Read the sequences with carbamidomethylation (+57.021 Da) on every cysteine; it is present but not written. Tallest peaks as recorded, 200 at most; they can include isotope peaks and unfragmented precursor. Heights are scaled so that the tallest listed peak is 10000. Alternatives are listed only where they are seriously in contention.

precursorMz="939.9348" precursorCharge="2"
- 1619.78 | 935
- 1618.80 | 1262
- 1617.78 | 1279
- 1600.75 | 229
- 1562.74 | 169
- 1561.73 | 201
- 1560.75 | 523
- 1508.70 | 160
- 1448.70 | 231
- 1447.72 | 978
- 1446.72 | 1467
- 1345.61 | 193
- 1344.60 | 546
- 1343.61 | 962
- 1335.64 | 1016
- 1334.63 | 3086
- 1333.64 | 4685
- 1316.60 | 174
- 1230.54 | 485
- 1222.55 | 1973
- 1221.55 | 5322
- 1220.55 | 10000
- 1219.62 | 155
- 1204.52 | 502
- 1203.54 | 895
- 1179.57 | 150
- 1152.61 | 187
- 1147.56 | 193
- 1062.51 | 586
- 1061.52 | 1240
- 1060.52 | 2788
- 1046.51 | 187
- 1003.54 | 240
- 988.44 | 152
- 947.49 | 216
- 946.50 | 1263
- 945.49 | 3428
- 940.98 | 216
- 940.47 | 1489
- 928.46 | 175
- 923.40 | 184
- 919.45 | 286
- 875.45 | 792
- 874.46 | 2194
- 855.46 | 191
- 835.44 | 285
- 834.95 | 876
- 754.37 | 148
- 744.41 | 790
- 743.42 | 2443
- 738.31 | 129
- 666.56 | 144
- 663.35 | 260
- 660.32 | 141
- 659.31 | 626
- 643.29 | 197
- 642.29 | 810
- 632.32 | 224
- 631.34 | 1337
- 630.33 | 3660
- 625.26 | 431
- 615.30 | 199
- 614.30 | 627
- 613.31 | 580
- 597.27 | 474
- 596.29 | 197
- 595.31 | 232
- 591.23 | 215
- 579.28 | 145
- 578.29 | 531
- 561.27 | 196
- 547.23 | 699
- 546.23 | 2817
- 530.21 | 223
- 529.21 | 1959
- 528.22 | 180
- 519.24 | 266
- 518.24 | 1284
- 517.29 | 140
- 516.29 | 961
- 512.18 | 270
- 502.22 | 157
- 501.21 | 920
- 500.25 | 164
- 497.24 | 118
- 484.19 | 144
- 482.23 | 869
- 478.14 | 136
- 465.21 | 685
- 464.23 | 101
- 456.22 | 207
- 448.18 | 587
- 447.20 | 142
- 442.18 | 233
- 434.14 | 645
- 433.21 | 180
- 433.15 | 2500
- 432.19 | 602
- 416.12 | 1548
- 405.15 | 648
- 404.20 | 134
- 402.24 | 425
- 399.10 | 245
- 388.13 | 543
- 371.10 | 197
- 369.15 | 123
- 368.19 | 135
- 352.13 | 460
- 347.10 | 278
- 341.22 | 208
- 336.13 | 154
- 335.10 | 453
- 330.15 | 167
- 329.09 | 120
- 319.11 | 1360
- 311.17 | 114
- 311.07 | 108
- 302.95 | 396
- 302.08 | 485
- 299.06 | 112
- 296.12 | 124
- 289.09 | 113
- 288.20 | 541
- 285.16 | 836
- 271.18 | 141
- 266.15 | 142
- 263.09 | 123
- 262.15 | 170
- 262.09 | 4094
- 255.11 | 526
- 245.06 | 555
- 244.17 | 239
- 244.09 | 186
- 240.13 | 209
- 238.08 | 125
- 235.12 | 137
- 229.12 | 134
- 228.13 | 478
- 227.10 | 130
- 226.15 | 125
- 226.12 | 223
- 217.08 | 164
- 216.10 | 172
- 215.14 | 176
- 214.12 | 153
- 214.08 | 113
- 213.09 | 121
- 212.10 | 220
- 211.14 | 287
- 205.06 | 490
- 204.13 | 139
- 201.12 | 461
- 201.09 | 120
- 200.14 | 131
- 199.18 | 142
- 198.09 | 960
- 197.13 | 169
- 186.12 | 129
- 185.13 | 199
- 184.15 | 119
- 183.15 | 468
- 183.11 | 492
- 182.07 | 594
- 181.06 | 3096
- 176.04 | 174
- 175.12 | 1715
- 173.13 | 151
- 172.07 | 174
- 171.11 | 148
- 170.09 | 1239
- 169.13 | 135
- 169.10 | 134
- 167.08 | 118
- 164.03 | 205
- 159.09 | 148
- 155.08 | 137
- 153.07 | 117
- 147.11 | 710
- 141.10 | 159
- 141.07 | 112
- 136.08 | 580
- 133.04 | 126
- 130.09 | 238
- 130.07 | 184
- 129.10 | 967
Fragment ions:
| m/z | ion |
|---|---|
| 175.12 | y1 +R |
| 288.20 | y2 +L |
| 402.24 | y3 +N |
| 516.29 | y4 +N |
| 630.33 | y5 +N |
| 743.42 | y6 +I |
| 874.46 | y7 +M |
| 945.49 | y8 +A |
| 1060.52 | y9 +D |
| 1220.55 | y10 +C |
| 1333.64 | y11 +I |
| 1446.72 | y12 +L |
| 1560.75 | y13 +N |
| 1617.78 | y14 +G |
| 262.09 | b2 +NM(+15.99) |
| 319.11 | b3 +G |
| 433.15 | b4 +N |
| 546.23 | b5 +L |
| 659.31 | b6 +I |
| 271.18 | y2-17 |
| 613.31 | y5-17 |
| 928.46 | y8-17 |
| 1203.54 | y10-17 |
| 1316.60 | y11-17 |
| 1600.75 | y14-17 |
| 198.09 | b2-64 |
| 245.06 | b2-17 |
| 255.11 | b3-64 |
| 302.08 | b3-17 |
| 369.15 | b4-64 |
| 416.12 | b4-17 |
| 482.23 | b5-64 |
| 528.22 | b5-18 |
| 529.21 | b5-17 |
| 642.29 | b6-17 |
| 405.15 | a4 |
| 518.24 | a5 |
| 172.07 | int(GN) |
| 200.14 | int(NL-28) |
| 205.06 | int(M(+15.99)G) |
| 228.13 | int(NL) |
| 285.16 | int(GNL) |
| 341.22 | int(NLI) |
| 347.10 | int(CDA) |
| 432.19 | int(M(+15.99)GNL) |
| 456.22 | int(INNN) |
| 478.14 | int(CDAM) |
| 133.04 | C(cam) immonium |
| 263.09 | b2+i |
| 519.24 | a5+i |
| 530.21 | b5-17+i |
| 547.23 | b5+i |
| 631.34 | y5+i |
| 643.29 | b6-17+i |
| 660.32 | b6+i |
| 875.45 | y7+i |
| 946.50 | y8+i |
| 1221.55 | y10+i |
| 1222.55 | y10+2i |
| 1334.63 | y11+i |
| 1335.64 | y11+2i |
| 1447.72 | y12+i |
Best match: NM(+15.99)GNLICDAMINNNLR (prob. 99%)
Modified residues: oxidation on M2
Calculated mass: 1877.8546 Da
Precursor error: +0.2 ppm
Protein match: 5'-nucleotidase (NT5E, P21589)
Measured neutral mass: 1877.855 Da
Residues whose order the peaks leave open: N1-M2

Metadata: Sample source (organism): Homo sapiens. Recorded for this sample: material: cell line; strain: JHOS2. Fragmentation mode: HCD.